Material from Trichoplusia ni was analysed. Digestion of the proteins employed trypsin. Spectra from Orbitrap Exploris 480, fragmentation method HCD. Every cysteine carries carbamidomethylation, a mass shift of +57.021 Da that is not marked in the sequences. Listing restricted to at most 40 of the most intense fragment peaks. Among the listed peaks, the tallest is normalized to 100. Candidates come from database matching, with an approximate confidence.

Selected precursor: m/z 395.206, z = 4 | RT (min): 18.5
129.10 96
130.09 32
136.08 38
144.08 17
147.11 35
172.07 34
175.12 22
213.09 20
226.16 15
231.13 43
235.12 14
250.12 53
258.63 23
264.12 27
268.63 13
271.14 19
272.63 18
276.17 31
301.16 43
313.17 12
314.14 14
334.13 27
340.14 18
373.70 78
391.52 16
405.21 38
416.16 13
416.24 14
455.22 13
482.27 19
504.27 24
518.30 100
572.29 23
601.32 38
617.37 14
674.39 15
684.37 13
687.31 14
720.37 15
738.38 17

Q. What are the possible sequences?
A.
1. KDYHAPKHPDLEK (confidence 0.99)

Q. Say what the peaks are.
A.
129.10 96 y1-18
130.09 32 y1-17
136.08 38 immonium Y
144.08 17 unassigned
147.11 35 y1
172.07 34 unassigned
175.12 22 unassigned
213.09 20 unassigned
226.16 15 unassigned
231.13 43 unassigned
235.12 14 unassigned
250.12 53 unassigned
258.63 23 unassigned
264.12 27 b4-17(2+)
268.63 13 unassigned
271.14 19 unassigned
272.63 18 b4(2+)
276.17 31 unassigned
301.16 43 y5(2+)
313.17 12 unassigned
314.14 14 unassigned
334.13 27 unassigned
340.14 18 unassigned
373.70 78 unassigned
391.52 16 unassigned
405.21 38 unassigned
416.16 13 internal-DYH
416.24 14 unassigned
455.22 13 internal-PDLE
482.27 19 y8(2+)
504.27 24 y4
518.30 100 unassigned
572.29 23 unassigned
601.32 38 y5
617.37 14 unassigned
674.39 15 unassigned
684.37 13 unassigned
687.31 14 unassigned
720.37 15 y6-18
738.38 17 y6

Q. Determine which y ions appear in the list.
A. y1, y4, y5, y6 and y8.